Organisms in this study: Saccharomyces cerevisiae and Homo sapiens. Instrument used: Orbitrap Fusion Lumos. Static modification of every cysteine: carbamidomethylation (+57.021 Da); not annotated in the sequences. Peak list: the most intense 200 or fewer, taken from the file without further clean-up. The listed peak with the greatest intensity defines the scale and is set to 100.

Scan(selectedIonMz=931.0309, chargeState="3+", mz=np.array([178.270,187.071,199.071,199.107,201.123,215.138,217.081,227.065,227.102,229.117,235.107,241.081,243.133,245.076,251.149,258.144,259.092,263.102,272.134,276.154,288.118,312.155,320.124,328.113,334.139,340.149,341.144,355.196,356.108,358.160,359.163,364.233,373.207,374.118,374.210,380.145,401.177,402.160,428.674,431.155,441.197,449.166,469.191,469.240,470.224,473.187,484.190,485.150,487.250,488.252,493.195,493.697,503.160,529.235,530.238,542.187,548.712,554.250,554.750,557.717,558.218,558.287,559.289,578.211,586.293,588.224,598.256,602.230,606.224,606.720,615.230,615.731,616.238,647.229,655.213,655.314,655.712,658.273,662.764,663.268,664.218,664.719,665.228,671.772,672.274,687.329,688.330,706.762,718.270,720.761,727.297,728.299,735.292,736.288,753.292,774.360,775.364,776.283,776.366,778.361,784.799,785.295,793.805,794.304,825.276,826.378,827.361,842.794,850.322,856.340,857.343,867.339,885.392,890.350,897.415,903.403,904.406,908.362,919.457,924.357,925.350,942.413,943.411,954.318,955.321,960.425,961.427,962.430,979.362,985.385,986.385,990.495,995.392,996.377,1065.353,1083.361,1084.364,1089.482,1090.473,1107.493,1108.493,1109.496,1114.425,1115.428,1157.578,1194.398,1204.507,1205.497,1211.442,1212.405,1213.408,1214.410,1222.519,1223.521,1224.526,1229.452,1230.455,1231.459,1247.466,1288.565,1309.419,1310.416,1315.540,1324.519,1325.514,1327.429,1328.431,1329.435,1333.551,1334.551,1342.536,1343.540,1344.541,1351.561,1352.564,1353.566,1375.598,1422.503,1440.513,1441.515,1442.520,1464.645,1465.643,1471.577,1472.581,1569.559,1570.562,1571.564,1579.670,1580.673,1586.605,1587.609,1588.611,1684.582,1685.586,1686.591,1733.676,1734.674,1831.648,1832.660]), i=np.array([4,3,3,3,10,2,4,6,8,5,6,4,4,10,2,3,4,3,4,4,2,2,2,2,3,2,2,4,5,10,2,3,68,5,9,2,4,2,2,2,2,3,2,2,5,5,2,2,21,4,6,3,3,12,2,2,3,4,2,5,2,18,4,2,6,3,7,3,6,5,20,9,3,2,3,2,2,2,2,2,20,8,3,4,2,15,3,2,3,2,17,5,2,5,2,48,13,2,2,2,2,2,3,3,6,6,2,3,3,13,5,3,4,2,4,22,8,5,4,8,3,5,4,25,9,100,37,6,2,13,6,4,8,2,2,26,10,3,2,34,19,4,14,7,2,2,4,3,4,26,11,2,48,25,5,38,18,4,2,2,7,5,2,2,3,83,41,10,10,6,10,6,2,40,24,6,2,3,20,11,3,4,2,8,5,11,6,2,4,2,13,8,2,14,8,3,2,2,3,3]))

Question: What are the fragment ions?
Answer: 276.154: y2 +EK, 373.207: y3 +P, 487.250: y4 +N, 558.287: y5 +A, 687.329: y6 +E, 774.360: y7 +S, 903.403: y8 +E, 960.425: y9 +G, 1107.493: y10 +F, 554.250: y10(2+), 1222.519: y11 +D, 1351.561: y12 +E, 1464.645: y13 +I, 1579.670: y14 +D, 272.134: b2 +DR, 401.177: b3 +E, 529.235: b4 +Q, 825.276: b6 +S[Phospho]E, 954.318: b7 +E, 1083.361: b8 +E, 542.187: b8(2+), 1212.405: b9 +E, 1327.429: b10 +D, 664.218: b10(2+), 1440.513: b11 +I, 720.761: b11(2+), 1569.559: b12 +E, 1684.582: b13 +D, 842.794: b13(2+), 1831.648: b14 +F, 258.144: y2-H2O, 355.196: y3-H2O, 469.240: y4-H2O, 470.224: y4-NH3, 885.392: y8-H2O, 942.413: y9-H2O, 1089.482: y10-H2O, 1204.507: y11-H2O, 1333.551: y12-H2O, 598.256: b5-H3PO4, 727.297: b6-H3PO4, 856.340: b7-H3PO4, 428.674: b7-H3PO4(2+), 985.385: b8-H3PO4, 1065.353: b8-H2O, 493.195: b8-H3PO4(2+), 1114.425: b9-H3PO4, 1194.398: b9-H2O, 557.717: b9-H3PO4(2+), 1229.452: b10-H3PO4, 1309.419: b10-H2O, 615.230: b10-H3PO4(2+), 655.213: b10-H2O(2+), 1342.536: b11-H3PO4, 1422.503: b11-H2O, 671.772: b11-H3PO4(2+), 1471.577: b12-H3PO4, 736.288: b12-H3PO4(2+), 776.283: b12-H2O(2+), 1586.605: b13-H3PO4, 793.805: b13-H3PO4(2+), 1733.676: b14-H3PO4, 867.339: b14-H3PO4(2+), 187.071: int(GE), 199.071: int(ES-H2O), 199.107: int(PE-CO), 201.123: int(DI-CO), 215.138: int(IE-CO), 217.081: int(ES), 227.065: int(ED-H2O), 227.102: int(PE), 229.117: int(DI), 235.107: int(DF-CO), 241.081: int(EE-H2O), 243.133: int(IE), 245.076: int(ED), 259.092: int(EE), 263.102: int(DF), 288.118: int(SEA), 320.124: int(DFG), 334.139: int(FGE), 340.149: int(EDI-H2O), 341.144: int(NPE), 356.108: int(EED-H2O), 358.160: int(EDI), 374.118: int(EED), 402.160: int(SEAN), 449.166: int(EDFG), 473.187: int(DIED), 503.160: int(EEED), 359.163: int(EDI)+i, 374.210: y3+i, 488.252: y4+i, 493.697: b8-H3PO4(2+)+i, 530.238: b4+i, 554.750: y10(2+)+i, 558.218: b9-H3PO4(2+)+i, 559.289: y5+i, 615.731: b10-H3PO4(2+)+i, 616.238: b10-H3PO4(2+)+2i, 655.712: b10-H2O(2+)+i, 664.719: b10(2+)+i, 665.228: b10(2+)+2i, 672.274: b11-H3PO4(2+)+i, 688.330: y6+i, 728.299: b6-H3PO4+i, 775.364: y7+i, 776.366: y7+2i, 794.304: b13-H3PO4(2+)+i, 857.343: b7-H3PO4+i, 904.406: y8+i, 943.411: y9-H2O+i, 955.321: b7+i, 961.427: y9+i, 962.430: y9+2i, 986.385: b8-H3PO4+i, 1084.364: b8+i, 1090.473: y10-H2O+i, 1108.493: y10+i, 1109.496: y10+2i, 1115.428: b9-H3PO4+i, 1205.497: y11-H2O+i, 1213.408: b9+i, 1214.410: b9+2i, 1223.521: y11+i, 1224.526: y11+2i, 1230.455: b10-H3PO4+i, 1231.459: b10-H3PO4+2i, 1310.416: b10-H2O+i, 1328.431: b10+i, 1329.435: b10+2i, 1334.551: y12-H2O+i, 1343.540: b11-H3PO4+i, 1344.541: b11-H3PO4+2i, 1352.564: y12+i, 1353.566: y12+2i, 1441.515: b11+i, 1442.520: b11+2i, 1465.643: y13+i, 1472.581: b12-H3PO4+i, 1570.562: b12+i, 1571.564: b12+2i, 1580.673: y14+i, 1587.609: b13-H3PO4+i, 1588.611: b13-H3PO4+2i, 1685.586: b13+i, 1686.591: b13+2i, 1734.674: b14-H3PO4+i, 1832.660: b14+i

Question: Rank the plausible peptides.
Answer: DREQS[Phospho]EEEEDIEDFGESEANPEK
Probability: 0.99

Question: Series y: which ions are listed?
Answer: y2, y3, y4, y5, y6, y7, y8, y9, y10, y11, y12, y13 and y14.

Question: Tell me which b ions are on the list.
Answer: b2, b3, b4, b6, b7, b8, b9, b10, b11, b12, b13 and b14.

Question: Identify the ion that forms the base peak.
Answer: The peak at m/z 960.425 is y9: the last 9 residues (GESEANPEK), charge 1+.